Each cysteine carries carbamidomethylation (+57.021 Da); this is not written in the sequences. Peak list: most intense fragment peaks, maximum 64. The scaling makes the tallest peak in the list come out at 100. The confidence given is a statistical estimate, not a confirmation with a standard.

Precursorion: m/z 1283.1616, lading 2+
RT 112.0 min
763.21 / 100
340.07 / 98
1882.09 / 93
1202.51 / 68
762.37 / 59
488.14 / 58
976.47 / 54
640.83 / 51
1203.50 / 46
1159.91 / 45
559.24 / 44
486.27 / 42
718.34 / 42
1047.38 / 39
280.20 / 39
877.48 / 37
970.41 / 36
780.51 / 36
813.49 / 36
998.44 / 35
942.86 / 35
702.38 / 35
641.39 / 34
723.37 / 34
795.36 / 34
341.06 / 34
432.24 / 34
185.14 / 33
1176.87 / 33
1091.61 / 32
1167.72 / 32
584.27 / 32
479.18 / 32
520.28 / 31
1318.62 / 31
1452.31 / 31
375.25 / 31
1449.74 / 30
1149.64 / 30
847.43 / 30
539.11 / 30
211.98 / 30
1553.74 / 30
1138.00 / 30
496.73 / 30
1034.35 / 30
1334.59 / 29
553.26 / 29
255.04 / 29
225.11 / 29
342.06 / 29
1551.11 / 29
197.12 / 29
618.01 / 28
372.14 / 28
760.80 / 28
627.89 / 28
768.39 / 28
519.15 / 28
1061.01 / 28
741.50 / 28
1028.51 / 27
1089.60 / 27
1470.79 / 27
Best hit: FFCQTPAIADIVILVDGSWSIGR - 90%
Mods: only the fixed ones
Chemical formula: C118H181N29O33S
Calculated monoisotopic mass: 2564.3097 Da
Precursor error: -0.4 ppm
Cleavages seen: 7 of 22
Peak identities: y_4 at 432.24, y_7 at 762.37, b_6-H2O at 763.21, y_8 at 877.48, y_9 at 976.47, y_10 at 1089.60, y_11 at 1202.51, y_11 isotope at 1203.50, y_18 at 1882.09

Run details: Protease used: trypsin. Fragmentation: HCD. Low-resolution MS/MS; allow 0.5 m/z on fragment masses.